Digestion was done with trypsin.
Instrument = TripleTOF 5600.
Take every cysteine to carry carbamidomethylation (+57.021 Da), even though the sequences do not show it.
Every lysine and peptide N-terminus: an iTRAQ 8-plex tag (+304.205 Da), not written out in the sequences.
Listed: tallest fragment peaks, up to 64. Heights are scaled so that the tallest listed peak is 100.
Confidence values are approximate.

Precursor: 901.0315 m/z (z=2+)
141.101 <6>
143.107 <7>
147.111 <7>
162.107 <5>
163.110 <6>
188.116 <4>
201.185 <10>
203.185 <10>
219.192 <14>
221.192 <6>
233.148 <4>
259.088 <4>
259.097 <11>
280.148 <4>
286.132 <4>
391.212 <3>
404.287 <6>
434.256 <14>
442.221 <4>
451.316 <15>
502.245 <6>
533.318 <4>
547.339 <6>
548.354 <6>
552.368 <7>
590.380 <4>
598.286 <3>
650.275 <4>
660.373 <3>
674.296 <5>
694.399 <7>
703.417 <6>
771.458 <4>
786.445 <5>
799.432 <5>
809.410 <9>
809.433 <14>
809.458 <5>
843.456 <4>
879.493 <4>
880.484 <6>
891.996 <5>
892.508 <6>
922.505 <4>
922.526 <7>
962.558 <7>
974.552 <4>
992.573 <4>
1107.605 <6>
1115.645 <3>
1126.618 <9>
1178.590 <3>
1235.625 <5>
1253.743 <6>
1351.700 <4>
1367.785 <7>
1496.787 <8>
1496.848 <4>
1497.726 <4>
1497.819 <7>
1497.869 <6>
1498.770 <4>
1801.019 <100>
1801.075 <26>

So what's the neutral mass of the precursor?
1800.048 Da, obtained as 2 × (m/z − 1.00728).

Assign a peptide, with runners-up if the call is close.
ELFDLPTETK
Confidence: 99%

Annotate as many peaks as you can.
451.32 -> y1, 552.37 -> y2, 879.49 -> y5, 1107.61 -> y7, 1367.79 -> y9, 434.26 -> b1, 547.34 -> b2, 694.40 -> b3, 809.43 -> b4, 922.53 -> b5, 892.00 -> precursor-H2O²⁺, 892.51 -> precursor-NH3²⁺, 1801.02 -> precursor

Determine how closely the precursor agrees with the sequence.
The computed m/z is 901.0138; the error is therefore +19.6 ppm.

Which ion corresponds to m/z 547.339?
The ion at m/z 547.339 is b2, corresponding to the first 2 residues (EL), charge 1+.